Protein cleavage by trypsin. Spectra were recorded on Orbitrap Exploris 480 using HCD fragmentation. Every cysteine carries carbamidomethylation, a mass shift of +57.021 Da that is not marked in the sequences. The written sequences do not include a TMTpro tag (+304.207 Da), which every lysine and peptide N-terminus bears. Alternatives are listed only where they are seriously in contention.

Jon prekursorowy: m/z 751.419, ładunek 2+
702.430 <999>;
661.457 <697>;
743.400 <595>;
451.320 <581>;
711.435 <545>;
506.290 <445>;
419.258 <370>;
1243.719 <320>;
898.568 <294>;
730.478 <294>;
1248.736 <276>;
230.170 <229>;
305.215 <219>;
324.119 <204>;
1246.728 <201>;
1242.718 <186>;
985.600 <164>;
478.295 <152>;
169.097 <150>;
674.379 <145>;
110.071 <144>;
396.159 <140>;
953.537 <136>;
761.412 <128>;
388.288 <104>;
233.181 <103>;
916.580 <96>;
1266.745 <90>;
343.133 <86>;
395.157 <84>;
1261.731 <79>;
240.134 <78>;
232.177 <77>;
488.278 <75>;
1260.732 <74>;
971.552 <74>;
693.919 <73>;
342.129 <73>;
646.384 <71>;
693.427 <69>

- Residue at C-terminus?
  It is lysine (K).

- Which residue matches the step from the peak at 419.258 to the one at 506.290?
  The gap comes to 87.032. The residue that fits is serine (S), residue mass 87.032.

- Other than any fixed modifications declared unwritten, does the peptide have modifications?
  Yes, it carries phosphorylation on S5.

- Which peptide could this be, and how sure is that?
  NSPAS[Phospho]PLK
How sure: 99%
Could also be: -

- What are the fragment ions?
  y1 (451.32), y3 (661.46), b1 (419.26), b2 (506.29), b4 (674.38), y4-H3PO4 (730.48), y6-H3PO4 (898.57), y7-H3PO4 (985.60), b2-H2O (488.28), b5-H3PO4 (743.40), b7-H3PO4 (953.54), a2 (478.30), a4 (646.38), precursor-H3PO4²⁺ (702.43), int. PA (169.10), whole tag (305.22)

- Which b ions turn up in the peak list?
  b1, b2 and b4.

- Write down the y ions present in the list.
  y1 and y3.

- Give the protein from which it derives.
  A-kinase anchor protein 10, mitochondrial (AKAP10, O43572), residues 277 to 284.

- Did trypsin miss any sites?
  No missed cleavages.